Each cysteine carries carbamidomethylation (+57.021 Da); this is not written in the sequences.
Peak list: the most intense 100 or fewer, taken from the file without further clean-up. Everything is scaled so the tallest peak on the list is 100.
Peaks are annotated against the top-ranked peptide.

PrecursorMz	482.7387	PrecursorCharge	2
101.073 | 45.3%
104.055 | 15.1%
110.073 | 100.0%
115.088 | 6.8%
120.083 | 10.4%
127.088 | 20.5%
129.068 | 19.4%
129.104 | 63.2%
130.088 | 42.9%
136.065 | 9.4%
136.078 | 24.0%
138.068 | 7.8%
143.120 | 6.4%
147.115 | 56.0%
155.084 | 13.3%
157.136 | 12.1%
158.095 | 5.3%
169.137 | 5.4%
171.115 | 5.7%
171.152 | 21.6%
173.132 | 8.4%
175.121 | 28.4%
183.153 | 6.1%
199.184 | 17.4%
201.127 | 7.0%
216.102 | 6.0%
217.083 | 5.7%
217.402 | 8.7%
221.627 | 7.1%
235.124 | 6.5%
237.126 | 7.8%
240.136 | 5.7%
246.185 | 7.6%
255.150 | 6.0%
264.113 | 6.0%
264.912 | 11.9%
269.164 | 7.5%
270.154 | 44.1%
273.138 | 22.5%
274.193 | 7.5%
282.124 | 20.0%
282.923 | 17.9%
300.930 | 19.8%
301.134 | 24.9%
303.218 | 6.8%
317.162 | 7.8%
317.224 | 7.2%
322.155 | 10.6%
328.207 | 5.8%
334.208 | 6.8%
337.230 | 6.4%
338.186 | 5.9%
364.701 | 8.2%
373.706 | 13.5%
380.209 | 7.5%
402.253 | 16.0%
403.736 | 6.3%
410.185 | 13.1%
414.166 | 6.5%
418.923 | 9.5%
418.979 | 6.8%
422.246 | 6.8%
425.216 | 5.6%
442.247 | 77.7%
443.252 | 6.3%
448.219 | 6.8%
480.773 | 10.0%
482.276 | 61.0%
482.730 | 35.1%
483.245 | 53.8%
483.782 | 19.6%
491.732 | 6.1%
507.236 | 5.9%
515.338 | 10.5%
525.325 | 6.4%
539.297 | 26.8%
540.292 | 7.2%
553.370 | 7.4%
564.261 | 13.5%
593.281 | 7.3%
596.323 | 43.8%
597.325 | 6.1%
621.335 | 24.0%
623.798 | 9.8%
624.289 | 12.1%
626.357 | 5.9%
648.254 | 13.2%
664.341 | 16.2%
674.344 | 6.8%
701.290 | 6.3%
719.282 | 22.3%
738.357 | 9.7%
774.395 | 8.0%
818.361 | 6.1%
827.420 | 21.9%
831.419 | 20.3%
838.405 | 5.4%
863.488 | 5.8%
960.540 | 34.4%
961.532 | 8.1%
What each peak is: y1 +K 147.115, y2 +V 246.185, y3 +A 317.224, y6 +MTN(deam) 664.341, y7 +Y 827.420, b2 +HY 301.134, b5 +MTN(deam) 648.254, b6 +A 719.282, b7 +V 818.361, y1-H2O 129.104, y1-NH3 130.088, b3-H2O 414.166, b6-H2O 701.290, a2 273.138, imm M 104.055, imm H 110.073, imm Y 136.078
Candidate peptides: {"HYMTN(deam)AVK": 0.95}
PTMs: deamidation on N5 | Elemental formula: C42H65N11O13S | Monoisotopic mass: 963.4484 Da | Mass error: +15.0 ppm | Intensity explained: 28% | Backbone bonds with an ion: 5 of 7 | Measured neutral mass: 963.463 Da

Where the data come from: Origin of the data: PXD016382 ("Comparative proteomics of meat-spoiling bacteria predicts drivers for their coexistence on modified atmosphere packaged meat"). Conditions of this sample: material: bacterial cells; medium: meat simulation medium; time: exponential growth phase. The protein sample was treated with trypsin for digestion. Instrument = Q Exactive HF-X; fragmentation = HCD.